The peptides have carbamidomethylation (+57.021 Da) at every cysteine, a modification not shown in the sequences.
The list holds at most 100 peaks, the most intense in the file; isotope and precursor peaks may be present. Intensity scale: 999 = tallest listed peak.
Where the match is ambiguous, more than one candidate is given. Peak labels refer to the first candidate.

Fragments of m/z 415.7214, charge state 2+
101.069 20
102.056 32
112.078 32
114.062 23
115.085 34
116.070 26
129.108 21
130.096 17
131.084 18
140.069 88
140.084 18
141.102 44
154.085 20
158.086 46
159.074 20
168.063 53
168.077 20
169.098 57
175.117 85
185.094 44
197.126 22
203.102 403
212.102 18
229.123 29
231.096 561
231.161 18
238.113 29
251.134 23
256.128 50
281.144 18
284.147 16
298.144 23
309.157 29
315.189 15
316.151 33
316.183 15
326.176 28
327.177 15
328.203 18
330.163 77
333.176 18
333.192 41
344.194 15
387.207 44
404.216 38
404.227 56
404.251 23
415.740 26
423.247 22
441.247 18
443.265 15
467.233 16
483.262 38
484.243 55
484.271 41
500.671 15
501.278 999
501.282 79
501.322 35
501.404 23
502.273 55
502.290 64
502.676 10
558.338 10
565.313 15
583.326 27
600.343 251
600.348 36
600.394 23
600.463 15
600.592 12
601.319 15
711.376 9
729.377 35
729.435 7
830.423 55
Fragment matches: 102.056 immonium E | 141.102 PA-CO internal | 169.098 PA internal | 175.117 y1 | 197.126 VP internal | 203.102 a2 | 231.096 b2 | 256.128 PAS internal | 330.163 b3 | 333.192 y3 | 404.227 y4 | 483.262 y5-H2O | 484.243 y5-NH3 | 501.278 y5 | 583.326 y6-NH3 | 600.348 y6 | 711.376 y7-H2O | 729.377 y7
Top hit: TEVPASAR, probability 99%
Modified residues: none
Elemental formula: C34H59N11O13
Calculated mass: 829.4294 Da
Precursor mass error: -1.4 ppm
Bonds covered: 6 of 7
Species: Mus musculus

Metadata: Sample from Mus musculus. The proteins had been digested by trypsin. Tandem mass spectra were obtained on TripleTOF 5600.